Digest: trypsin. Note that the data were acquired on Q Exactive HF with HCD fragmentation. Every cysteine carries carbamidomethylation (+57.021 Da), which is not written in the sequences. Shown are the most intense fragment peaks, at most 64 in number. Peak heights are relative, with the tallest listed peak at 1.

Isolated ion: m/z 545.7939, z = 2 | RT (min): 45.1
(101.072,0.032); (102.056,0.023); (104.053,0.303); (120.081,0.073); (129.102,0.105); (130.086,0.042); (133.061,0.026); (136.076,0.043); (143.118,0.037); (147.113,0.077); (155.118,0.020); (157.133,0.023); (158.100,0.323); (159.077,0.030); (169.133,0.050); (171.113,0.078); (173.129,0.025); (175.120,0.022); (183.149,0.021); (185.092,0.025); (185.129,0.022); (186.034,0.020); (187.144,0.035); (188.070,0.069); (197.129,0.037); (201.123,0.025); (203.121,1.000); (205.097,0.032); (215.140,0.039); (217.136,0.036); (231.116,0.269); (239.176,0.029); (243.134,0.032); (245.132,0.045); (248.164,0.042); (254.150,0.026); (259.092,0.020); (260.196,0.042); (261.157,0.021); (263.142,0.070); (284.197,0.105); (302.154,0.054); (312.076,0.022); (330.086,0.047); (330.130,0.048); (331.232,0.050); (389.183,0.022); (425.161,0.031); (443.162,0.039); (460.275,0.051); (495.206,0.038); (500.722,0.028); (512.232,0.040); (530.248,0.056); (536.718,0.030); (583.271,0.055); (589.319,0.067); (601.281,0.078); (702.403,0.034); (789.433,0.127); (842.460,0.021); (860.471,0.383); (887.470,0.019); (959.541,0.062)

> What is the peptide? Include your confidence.
* MVASIEEAIK	0.99

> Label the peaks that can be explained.
147.113 (y1); 260.196 (y2); 331.232 (y3); 460.275 (y4); 589.319 (y5); 702.403 (y6); 789.433 (y7); 860.471 (y8); 959.541 (y9); 231.116 (b2); 302.154 (b3); 389.183 (b4); 129.102 (y1-H2O); 130.086 (y1-NH3); 842.460 (y8-H2O); 203.121 (a2); 143.118 (int(VA-CO)); 157.133 (int(AI-CO)); 159.077 (int(AS)); 171.113 (int(VA)); 173.129 (int(SI-CO)); 185.129 (int(AI)); 201.123 (int(SI)); 215.140 (int(IE-CO)); 243.134 (int(IE)); 259.092 (int(EE)); 330.130 (int(EEA)); 102.056 (E immonium); 104.053 (M immonium)